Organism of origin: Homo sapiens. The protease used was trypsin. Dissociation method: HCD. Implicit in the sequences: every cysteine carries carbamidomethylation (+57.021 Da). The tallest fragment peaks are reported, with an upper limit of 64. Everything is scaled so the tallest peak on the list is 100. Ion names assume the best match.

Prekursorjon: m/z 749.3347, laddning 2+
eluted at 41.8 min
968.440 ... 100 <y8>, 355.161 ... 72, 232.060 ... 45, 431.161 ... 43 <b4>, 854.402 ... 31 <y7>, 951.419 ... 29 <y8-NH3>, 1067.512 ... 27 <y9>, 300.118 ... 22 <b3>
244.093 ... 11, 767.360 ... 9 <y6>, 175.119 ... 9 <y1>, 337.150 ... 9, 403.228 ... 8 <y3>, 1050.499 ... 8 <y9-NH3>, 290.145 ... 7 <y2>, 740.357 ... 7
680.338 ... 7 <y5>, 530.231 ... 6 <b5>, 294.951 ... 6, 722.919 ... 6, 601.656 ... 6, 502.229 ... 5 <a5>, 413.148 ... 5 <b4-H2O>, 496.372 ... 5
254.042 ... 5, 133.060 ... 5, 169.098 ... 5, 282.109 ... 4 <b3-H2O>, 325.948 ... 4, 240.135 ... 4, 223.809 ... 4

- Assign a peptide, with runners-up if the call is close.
  [-17.0265]-QSTMVNSSNYLDR
Confidence: very strong

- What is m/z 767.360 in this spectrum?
  The ion at m/z 767.360 is y6, corresponding to the last 6 residues (SNYLDR), charge 1+.

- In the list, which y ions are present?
  y1, y2, y3, y5, y6, y7, y8 and y9.